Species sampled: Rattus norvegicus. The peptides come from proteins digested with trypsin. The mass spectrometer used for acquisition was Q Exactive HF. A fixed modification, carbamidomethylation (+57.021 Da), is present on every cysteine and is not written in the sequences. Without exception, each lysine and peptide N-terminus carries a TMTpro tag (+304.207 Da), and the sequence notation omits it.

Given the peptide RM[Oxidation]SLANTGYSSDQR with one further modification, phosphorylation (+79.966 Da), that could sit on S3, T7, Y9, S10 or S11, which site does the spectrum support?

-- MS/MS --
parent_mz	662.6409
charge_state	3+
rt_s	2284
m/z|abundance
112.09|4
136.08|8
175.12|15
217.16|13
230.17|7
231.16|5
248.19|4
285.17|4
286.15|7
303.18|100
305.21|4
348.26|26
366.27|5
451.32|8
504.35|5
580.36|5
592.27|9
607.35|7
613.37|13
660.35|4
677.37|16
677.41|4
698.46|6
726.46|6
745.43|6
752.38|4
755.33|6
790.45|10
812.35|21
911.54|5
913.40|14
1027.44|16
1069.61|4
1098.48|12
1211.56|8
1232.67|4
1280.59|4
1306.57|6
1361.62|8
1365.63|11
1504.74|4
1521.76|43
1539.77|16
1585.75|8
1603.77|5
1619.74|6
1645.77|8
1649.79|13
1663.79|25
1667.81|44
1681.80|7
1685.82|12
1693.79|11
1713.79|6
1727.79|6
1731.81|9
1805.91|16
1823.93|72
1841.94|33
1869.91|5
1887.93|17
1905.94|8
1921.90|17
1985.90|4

S3 fits y8 at 913.40, y9 at 1027.44 and y10 at 1098.48; the alternative, T7, fails to. It is S3, and not Y9, that fits y7 at 812.35, y8 at 913.40 and y9 at 1027.44. The observation of y7 at 812.35, y8 at 913.40 and y9 at 1027.44 is consistent with S3 and inconsistent with S10. Modification site S3, peptide RM[Oxidation]S[Phospho]LANTGYSSDQR.

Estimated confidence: confident
What each peak is: 112.09 imm R-NH3, 136.08 imm Y, 175.12 y1, 231.16 b1^2+, 285.17 y2-H2O, 286.15 y2-NH3, 303.18 y2, 305.21 intact tag, 592.27 y5, 677.37 b3-H3PO4, 755.33 y6, 790.45 b4-H3PO4, 812.35 y7, 913.40 y8, 1027.44 y9, 1098.48 y10, 1211.56 y11, 1280.59 y12-H3PO4, 1585.75 b12-H3PO4, 1619.74 b12-CH4SO, 1985.90 parent